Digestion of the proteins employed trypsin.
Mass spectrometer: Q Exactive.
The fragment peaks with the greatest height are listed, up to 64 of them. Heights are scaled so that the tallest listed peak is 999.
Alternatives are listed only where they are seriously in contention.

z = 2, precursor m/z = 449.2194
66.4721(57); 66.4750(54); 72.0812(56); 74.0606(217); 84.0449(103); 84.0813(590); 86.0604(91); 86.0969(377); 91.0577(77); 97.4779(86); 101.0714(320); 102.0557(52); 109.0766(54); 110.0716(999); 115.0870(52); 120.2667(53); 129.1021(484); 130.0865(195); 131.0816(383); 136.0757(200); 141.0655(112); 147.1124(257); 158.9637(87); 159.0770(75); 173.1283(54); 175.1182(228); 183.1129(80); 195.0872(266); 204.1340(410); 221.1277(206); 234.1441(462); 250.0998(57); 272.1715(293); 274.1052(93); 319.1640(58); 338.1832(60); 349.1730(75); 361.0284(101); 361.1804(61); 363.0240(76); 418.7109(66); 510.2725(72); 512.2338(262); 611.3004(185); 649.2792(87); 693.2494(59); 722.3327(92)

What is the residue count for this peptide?
It has 8 residues.

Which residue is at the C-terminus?
Lysine, K.

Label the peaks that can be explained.
84.0813  immonium K-NH3
129.1021  y1-H2O
234.1441  y2
131.0816  a2
101.0714  immonium Q
512.2338  y4
147.1124  y1
74.0606  immonium T
136.0757  immonium Y
130.0865  y1-NH3
611.3004  y5
141.0655  b2-H2O
84.0449  immonium Q-NH3
722.3327  y6-NH3
159.0770  b2
349.1730  y3
361.1804  y6-H2O++
72.0812  immonium V

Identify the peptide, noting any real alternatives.
GTQVYDSK, probability 99%